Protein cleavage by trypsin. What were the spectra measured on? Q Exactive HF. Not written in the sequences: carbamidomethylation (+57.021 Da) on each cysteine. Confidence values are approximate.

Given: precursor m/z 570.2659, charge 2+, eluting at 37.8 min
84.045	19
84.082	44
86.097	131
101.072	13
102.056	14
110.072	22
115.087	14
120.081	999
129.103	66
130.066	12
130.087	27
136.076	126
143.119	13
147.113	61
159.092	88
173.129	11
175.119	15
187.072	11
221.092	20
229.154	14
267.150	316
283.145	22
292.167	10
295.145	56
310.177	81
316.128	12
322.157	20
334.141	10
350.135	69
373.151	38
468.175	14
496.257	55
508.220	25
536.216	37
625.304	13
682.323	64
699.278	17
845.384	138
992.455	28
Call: FFYGEWYK 99%
Precursor mass error: +4.3 ppm
Explained intensity: 87%
Backbone bonds with an ion: 7 of 7
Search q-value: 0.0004
Residues the ladder does not order: none
Peak identities:
m/z 120.081: imm(F)
m/z 267.150: a2+
m/z 845.384: y6+
m/z 136.076: imm(Y)
m/z 159.092: imm(W)
m/z 310.177: y2+
m/z 350.135: internal YGE
m/z 129.103: y1-H2O+
m/z 682.323: y5+
m/z 147.113: y1+
m/z 295.145: b2+
m/z 496.257: y3+
m/z 84.082: imm(K-NH3)
m/z 373.151: internal GEW
m/z 536.216: internal YGEW
m/z 992.455: y7+
m/z 130.087: y1-NH3+
m/z 221.092: internal YG
m/z 84.045: imm(E-H2O)
m/z 102.056: imm(E)
m/z 625.304: y4+
m/z 316.128: internal EW
m/z 187.072: internal GE
m/z 292.167: y2-H2O+